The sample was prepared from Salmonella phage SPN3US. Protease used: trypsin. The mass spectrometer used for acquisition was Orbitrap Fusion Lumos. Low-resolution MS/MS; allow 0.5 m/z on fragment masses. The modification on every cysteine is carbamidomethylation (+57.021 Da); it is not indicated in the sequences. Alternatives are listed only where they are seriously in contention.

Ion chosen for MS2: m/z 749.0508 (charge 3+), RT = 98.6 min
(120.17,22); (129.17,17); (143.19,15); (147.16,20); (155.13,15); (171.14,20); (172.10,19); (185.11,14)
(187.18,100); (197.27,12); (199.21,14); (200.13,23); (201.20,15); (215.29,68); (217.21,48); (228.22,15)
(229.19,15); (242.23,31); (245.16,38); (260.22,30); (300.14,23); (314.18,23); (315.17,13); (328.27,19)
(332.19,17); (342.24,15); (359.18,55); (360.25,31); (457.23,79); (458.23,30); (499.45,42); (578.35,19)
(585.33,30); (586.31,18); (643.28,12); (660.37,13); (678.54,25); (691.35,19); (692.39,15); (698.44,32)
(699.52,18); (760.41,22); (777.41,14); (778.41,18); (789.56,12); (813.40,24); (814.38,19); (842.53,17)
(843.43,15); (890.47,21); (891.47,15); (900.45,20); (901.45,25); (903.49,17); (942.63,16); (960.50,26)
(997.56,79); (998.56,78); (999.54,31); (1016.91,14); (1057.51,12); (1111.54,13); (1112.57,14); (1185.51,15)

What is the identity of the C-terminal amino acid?
That is arginine (R).

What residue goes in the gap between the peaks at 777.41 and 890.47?
The interval measures 113.06 and matches leucine or isoleucine (L/I), residue mass 113.08.

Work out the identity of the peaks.
* 360.25 = y3+
* 457.23 = y4+
* 585.33 = y5+
* 698.44 = y6+
* 813.40 = y7+
* 900.45 = y8+
* 997.56 = y9+
* 499.45 = y9++
* 1111.54 = y10+
* 678.54 = y12++
* 901.45 = y16++
* 200.13 = b2+
* 777.41 = b7+
* 890.47 = b8+
* 228.22 = y2-H2O+
* 342.24 = y3-H2O+
* 660.37 = b6-H2O+
* 760.41 = b7-NH3+
* 229.19 = y2-NH3+ or y4++
* 120.17 = imm(F)
* 458.23 = y4+ isotope
* 699.52 = y6+ isotope

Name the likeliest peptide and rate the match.
QAPFSFVLPFNPSDIQPNAR, 0.99

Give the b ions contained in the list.
b2, b7 and b8.